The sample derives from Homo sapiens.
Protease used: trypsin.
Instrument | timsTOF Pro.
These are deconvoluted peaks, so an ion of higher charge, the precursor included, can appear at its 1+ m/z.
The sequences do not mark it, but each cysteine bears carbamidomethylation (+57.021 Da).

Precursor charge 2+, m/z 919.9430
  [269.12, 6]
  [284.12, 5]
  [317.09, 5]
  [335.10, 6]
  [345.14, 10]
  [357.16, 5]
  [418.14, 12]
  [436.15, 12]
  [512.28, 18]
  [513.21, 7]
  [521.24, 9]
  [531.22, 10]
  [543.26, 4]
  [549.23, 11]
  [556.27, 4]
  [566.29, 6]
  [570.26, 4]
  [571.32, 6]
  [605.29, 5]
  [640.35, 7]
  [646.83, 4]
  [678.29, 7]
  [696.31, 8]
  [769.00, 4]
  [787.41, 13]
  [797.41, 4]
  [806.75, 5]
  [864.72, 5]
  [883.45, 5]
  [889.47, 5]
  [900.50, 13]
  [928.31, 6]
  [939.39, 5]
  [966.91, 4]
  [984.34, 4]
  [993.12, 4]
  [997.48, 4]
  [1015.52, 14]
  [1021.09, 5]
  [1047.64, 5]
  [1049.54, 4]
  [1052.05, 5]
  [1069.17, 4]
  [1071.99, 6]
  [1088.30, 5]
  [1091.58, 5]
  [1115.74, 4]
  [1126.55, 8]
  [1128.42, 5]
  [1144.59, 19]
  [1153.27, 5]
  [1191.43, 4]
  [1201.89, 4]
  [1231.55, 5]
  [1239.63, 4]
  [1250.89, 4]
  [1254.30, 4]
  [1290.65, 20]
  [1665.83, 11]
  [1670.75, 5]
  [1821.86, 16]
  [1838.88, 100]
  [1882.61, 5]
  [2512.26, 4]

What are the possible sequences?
{"SSCTLFQDIFQHLDK": "secure"}

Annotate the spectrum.
y4 = 512.28; y5 = 640.35; y6 = 787.41; y7 = 900.50; y8 = 1015.52; y10 = 1290.65; b3 = 335.10; b4 = 436.15; b5 = 549.23; b6 = 696.31; b8 = 939.39; y9-NH3 = 1126.55; b3-H2O = 317.09; b4-H2O = 418.14; b5-H2O = 531.22; b6-H2O = 678.29; a5 = 521.24; prec = 1838.88